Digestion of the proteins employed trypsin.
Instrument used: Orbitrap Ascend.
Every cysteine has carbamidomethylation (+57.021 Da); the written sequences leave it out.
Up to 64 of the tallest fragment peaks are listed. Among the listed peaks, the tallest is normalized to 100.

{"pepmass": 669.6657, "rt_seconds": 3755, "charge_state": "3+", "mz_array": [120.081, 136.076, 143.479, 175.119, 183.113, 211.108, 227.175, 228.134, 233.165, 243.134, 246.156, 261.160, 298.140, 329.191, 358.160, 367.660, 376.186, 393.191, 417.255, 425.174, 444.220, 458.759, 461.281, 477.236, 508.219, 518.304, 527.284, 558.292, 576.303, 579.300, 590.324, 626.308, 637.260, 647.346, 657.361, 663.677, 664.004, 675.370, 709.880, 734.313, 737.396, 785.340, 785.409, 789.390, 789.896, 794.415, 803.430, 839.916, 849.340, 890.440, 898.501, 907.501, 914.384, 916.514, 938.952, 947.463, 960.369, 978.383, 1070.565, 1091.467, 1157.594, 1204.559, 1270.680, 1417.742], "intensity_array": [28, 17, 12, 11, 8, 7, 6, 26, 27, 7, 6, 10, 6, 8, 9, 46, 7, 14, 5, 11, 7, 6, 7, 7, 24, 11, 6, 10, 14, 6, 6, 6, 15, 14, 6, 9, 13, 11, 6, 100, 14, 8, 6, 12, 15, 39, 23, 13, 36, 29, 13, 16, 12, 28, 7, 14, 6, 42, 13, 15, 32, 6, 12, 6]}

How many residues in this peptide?
Residues: 17.

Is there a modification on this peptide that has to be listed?
Modified: yes (deamidation on N14 and oxidation on M15).

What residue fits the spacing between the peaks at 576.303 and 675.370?
The spacing of 99.067 matches valine (V), whose residue mass is 99.068.

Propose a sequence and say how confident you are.
FLDTVVQLLEDPEN[+0.9840]M[+15.9949]AR, 99%

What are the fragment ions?
y1 (175.119); y2 (246.156); y3 (393.191); y4 (508.219); y5 (637.260); y6 (734.313); y6++ (367.660); y7 (849.340); y7++ (425.174); y8 (978.383); y9 (1091.467); y10 (1204.559); b2 (261.160); b3 (376.186); b4 (477.236); b5 (576.303); b6 (675.370); b7 (803.430); b8 (916.514); y3-CH4SO (329.191); y4-CH4SO (444.220); y7-CH4SO (785.340); y8-CH4SO (914.384); y8-H2O (960.369); b5-H2O (558.292); b6-H2O (657.361); b8-H2O (898.501); a2 (233.165); int. LL (227.175); int. VQ (228.134); int. LE (243.134); int. LED (358.160); immonium F (120.081)

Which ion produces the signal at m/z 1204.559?
Ion y10 is the peak at m/z 1204.559: the last 10 residues (LLEDPENMAR), charge 1+.